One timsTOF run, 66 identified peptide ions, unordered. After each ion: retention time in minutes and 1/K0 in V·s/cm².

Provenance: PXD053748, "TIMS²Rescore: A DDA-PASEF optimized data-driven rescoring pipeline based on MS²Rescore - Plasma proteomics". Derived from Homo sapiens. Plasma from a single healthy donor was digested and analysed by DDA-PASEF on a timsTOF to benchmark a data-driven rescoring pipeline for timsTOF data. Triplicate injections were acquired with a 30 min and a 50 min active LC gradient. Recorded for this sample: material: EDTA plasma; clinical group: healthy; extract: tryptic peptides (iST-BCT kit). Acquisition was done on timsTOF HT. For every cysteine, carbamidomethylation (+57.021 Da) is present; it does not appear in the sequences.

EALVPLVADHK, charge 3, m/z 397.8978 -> 1/K0 0.759, RT 39.8 min
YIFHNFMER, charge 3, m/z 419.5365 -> 1/K0 0.744, RT 45.3 min
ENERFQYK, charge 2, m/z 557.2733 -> 1/K0 0.854, RT 11.6 min
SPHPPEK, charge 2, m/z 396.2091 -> 1/K0 0.787, RT 5.3 min
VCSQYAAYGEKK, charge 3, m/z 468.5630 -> 1/K0 0.762, RT 12.3 min
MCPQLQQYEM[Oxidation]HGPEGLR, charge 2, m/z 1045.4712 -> 1/K0 1.192, RT 39.0 min
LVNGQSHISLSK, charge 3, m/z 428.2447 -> 1/K0 0.775, RT 21.0 min
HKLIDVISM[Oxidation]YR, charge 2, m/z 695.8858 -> 1/K0 0.999, RT 43.3 min
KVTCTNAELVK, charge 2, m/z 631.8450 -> 1/K0 0.975, RT 14.1 min
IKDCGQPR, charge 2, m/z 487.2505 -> 1/K0 0.843, RT 5.2 min
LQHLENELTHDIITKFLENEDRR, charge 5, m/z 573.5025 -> 1/K0 0.821, RT 50.7 min
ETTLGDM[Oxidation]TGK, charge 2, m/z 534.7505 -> 1/K0 0.863, RT 9.4 min
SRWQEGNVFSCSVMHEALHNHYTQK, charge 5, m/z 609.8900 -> 1/K0 0.874, RT 45.1 min
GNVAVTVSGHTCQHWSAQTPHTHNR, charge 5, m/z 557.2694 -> 1/K0 0.857, RT 21.4 min
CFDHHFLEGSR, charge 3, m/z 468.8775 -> 1/K0 0.812, RT 25.4 min
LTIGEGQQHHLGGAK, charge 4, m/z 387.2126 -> 1/K0 0.749, RT 16.6 min
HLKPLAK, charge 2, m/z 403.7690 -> 1/K0 0.825, RT 6.2 min
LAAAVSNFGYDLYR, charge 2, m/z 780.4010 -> 1/K0 1.054, RT 49.3 min
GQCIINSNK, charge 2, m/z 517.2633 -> 1/K0 0.869, RT 12.0 min
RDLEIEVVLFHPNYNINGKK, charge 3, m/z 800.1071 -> 1/K0 1.043, RT 49.0 min
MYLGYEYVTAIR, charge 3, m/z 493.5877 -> 1/K0 0.815, RT 50.1 min
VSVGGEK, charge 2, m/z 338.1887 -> 1/K0 0.686, RT 6.5 min
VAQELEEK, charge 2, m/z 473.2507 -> 1/K0 0.823, RT 10.2 min
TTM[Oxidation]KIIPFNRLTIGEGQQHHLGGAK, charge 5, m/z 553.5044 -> 1/K0 0.849, RT 40.9 min
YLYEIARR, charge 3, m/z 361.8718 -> 1/K0 0.723, RT 27.7 min
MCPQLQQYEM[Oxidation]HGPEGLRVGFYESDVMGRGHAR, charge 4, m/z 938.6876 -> 1/K0 1.085, RT 46.6 min
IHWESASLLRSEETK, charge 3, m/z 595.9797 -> 1/K0 0.922, RT 39.0 min
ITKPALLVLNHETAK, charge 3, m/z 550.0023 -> 1/K0 0.883, RT 37.9 min
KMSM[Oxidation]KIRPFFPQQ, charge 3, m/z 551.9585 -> 1/K0 0.788, RT 35.9 min
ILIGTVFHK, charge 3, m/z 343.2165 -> 1/K0 0.720, RT 46.0 min
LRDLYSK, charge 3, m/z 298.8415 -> 1/K0 0.676, RT 12.8 min
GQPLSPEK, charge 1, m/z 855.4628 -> 1/K0 1.201, RT 10.2 min
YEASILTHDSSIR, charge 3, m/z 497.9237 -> 1/K0 0.818, RT 33.9 min
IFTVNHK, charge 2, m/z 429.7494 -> 1/K0 0.790, RT 13.4 min
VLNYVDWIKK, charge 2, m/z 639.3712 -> 1/K0 0.971, RT 47.4 min
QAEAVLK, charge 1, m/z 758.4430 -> 1/K0 1.091, RT 11.8 min
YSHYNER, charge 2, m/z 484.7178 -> 1/K0 0.830, RT 5.3 min
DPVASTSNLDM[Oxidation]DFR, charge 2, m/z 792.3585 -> 1/K0 1.032, RT 41.9 min
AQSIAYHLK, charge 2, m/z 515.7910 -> 1/K0 0.874, RT 20.2 min
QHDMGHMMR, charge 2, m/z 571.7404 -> 1/K0 0.880, RT 8.5 min
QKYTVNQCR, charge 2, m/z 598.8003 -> 1/K0 0.890, RT 6.8 min
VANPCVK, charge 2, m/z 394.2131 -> 1/K0 0.742, RT 8.0 min
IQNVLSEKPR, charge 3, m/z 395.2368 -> 1/K0 0.743, RT 20.9 min
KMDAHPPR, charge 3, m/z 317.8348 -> 1/K0 0.686, RT 5.8 min
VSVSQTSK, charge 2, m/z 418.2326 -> 1/K0 0.761, RT 6.3 min
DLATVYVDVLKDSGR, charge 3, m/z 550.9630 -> 1/K0 0.863, RT 49.7 min
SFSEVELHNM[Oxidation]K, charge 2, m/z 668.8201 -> 1/K0 0.984, RT 22.1 min
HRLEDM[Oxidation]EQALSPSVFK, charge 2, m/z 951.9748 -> 1/K0 1.177, RT 38.6 min
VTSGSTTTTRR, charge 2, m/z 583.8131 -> 1/K0 0.908, RT 2.9 min
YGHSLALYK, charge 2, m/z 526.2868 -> 1/K0 0.868, RT 24.7 min
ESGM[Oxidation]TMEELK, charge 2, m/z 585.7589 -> 1/K0 0.889, RT 18.9 min
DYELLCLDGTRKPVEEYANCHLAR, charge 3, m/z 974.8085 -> 1/K0 1.095, RT 47.0 min
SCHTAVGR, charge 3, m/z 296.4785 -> 1/K0 0.675, RT 2.9 min
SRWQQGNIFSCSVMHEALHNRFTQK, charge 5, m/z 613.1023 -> 1/K0 0.845, RT 46.8 min
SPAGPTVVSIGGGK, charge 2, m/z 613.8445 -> 1/K0 0.901, RT 32.9 min
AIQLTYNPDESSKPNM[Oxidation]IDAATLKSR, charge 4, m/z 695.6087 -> 1/K0 0.946, RT 43.7 min
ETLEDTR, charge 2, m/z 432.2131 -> 1/K0 0.783, RT 8.9 min
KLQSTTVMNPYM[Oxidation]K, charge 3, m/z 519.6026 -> 1/K0 0.830, RT 25.2 min
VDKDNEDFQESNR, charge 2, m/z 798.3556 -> 1/K0 1.020, RT 9.0 min
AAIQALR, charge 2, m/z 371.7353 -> 1/K0 0.756, RT 20.0 min
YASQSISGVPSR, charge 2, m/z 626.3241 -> 1/K0 0.910, RT 22.3 min
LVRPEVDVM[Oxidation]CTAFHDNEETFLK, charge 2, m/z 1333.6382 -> 1/K0 1.267, RT 47.1 min
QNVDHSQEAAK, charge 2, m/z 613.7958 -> 1/K0 0.951, RT 3.0 min
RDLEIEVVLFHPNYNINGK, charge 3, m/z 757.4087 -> 1/K0 1.041, RT 50.5 min
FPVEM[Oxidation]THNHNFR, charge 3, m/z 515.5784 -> 1/K0 0.815, RT 18.4 min
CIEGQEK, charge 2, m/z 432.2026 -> 1/K0 0.772, RT 5.4 min